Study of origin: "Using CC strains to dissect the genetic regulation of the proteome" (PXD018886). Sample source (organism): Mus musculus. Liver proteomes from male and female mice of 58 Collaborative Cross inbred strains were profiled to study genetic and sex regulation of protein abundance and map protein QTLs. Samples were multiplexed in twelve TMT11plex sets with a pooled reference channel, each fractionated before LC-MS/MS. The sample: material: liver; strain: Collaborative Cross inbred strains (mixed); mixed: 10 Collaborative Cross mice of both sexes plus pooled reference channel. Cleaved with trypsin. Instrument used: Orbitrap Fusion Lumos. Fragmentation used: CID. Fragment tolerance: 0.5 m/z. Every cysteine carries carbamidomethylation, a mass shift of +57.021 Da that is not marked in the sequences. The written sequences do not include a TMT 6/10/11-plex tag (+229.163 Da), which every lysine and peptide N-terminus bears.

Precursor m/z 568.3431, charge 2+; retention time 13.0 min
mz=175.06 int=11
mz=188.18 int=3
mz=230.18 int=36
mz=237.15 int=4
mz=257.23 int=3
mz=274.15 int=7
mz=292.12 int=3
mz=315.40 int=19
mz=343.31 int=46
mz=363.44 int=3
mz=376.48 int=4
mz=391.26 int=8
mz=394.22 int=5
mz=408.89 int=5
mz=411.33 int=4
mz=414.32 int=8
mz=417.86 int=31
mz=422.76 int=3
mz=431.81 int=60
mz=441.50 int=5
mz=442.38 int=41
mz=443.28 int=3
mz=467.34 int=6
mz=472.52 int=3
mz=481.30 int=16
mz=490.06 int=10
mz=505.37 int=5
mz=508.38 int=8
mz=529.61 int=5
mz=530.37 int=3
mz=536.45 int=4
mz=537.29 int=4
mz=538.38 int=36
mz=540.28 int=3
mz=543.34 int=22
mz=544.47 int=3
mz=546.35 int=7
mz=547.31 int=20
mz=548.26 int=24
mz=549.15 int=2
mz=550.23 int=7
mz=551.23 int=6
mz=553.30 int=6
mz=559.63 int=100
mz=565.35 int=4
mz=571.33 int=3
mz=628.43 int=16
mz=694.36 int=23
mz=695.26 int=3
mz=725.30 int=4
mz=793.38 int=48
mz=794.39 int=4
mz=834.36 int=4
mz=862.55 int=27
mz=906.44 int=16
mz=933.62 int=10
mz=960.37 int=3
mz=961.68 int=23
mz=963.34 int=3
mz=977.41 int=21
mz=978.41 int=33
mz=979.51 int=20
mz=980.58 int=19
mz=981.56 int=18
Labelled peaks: 175.06 is y1; 274.15 is y2; 411.33 is y3; 508.38 is y4; 565.35 is y5; 694.36 is y6; 793.38 is y7; 343.31 is b1; 442.38 is b2; 571.33 is b3; 628.43 is b4; 862.55 is b6; 431.81 is b6++; 961.68 is b7; 481.30 is b7++; 257.23 is y2-NH3; 394.22 is y3-NH3; 547.31 is y5-H2O; 548.26 is y5-NH3; 315.40 is a1; 414.32 is a2; 543.34 is a3; 933.62 is a7; 559.63 is precursor-H2O++; 443.28 is b2 isotope; 549.15 is y5-NH3 isotope; 695.26 is y6 isotope; 794.39 is y7 isotope
Proposed sequence: LVEGPHVR
ID confidence: high
Other possibilities: none
Mods: only the fixed ones; Matched intensity: 61%; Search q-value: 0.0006; Order not shown by the fragments: none